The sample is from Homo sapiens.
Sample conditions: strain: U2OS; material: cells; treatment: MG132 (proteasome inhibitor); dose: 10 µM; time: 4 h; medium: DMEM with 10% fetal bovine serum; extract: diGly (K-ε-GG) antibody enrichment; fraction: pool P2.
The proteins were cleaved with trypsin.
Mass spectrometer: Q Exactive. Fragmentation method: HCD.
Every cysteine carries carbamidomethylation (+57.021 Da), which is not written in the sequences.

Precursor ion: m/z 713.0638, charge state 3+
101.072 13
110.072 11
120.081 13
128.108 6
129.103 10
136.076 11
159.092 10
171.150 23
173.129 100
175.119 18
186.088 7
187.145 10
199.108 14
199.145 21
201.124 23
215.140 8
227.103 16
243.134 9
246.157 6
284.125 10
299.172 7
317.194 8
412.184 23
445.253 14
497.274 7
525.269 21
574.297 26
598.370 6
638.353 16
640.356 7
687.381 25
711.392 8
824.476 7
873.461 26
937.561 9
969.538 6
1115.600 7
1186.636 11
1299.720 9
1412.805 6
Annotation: y1 175.119, y2 246.157, y3 317.194, y4 445.253, y5 574.297, y6 687.381, y7 873.461, y8 1115.600, y9 1186.636, y10 1299.720, y11 1412.805, b2 201.124, a2 173.129, internal-GQ 186.088, internal-PE-CO 199.108, internal-LE-CO 215.140, internal-PE 227.103, internal-LE 243.134, internal-PEG 284.125, internal-GQI 299.172, internal-PEGQ 412.184, internal-PEGQI 525.269, internal-PEGQII 638.353, immonium Q 101.072, immonium W 159.092
Shortlist: {"TVPEGQIILAK(gg)WLEQAAR": "secure, 99%"}
Elemental formula: C96H157N27O28; Calculated monoisotopic mass: 2136.1691 Da; Precursor error: +0.2 ppm; Backbone bonds with an ion: 12 of 17; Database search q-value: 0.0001; From protein: Kinetochore-associated protein 1 (KNTC1, P50748); Position in protein: 615-632